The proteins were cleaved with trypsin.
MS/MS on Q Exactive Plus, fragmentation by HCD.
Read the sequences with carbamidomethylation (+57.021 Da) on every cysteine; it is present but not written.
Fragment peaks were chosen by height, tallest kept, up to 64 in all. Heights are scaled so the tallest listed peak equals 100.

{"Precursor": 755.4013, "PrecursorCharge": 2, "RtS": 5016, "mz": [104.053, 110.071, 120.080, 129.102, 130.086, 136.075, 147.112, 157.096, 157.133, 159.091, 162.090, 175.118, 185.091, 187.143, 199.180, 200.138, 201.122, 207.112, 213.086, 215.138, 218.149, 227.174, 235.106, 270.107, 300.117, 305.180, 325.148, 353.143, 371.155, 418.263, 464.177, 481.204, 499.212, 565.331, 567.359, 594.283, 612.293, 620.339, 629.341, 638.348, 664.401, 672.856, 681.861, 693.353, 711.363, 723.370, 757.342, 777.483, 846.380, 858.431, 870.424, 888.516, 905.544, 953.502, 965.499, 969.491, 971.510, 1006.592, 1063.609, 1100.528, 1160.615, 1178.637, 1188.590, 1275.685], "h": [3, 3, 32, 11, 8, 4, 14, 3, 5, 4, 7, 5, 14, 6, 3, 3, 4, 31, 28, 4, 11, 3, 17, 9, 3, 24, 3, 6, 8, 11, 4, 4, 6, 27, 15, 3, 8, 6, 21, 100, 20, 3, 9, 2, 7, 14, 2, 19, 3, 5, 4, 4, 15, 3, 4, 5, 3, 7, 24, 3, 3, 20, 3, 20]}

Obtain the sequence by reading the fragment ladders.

For precursor m/z 755.4013 and charge 2+: neutral mass 1508.788 Da.

The y ions, taken from the C-terminus, build up from water plus a proton (19.018):
y1 147.112: +128.094 = K
y2 218.149: +71.037 = A
y3 305.180: +87.031 = S
y4 418.263: +113.083 = L/I
y5 565.331: +147.068 = F
y6 664.401: +99.070 = V
y7 777.483: +113.082 = L/I
y8 905.544: +128.061 = Q
y9 1006.592: +101.048 = T
y10 1063.609: +57.017 = G
y11 1178.637: +115.028 = D
y12 1275.685: +97.048 = P
Subtracting the last y ion from MH+: 234.11 = a mass that would fit A + Y, or F + S, or H + P

These steps get as far as [234.11]PDGTQLVFLSAK, leaving the gaps open. L stands for leucine or isoleucine, which have the same mass.

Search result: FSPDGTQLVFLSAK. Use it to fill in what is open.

FS weighs 234.100, for the gap of 234.11.
Calculated mass 1508.787 Da; observed 1508.788 Da.

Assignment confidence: 0.99
Ion assignments:
y12++: 638.348
immonium F: 120.080
a2+: 207.112
int. PD: 213.086
y5+: 565.331
y10+: 1063.609
y3+: 305.180
y12-H2O++: 629.341
y11+: 1178.637
y6+: 664.401
y12+: 1275.685
y7+: 777.483
b2+: 235.106
y8+: 905.544
y1+: 147.112
int. SP: 185.091
y2+: 218.149
y1-H2O+: 129.102
y4+: 418.263
int. PDG: 270.107
y13++: 681.861
int. PDGT: 371.155
y1-NH3+: 130.086
int. PDGTQL: 612.293
y9+: 1006.592
int. PDGTQ: 499.212
y8-NH3+: 888.516
y2-NH3+: 201.122
y13-H2O++: 672.856
b11-NH3+: 1188.590
y11-H2O+: 1160.615
int. SPD: 300.117
int. SP-CO: 157.096
y2-H2O+: 200.138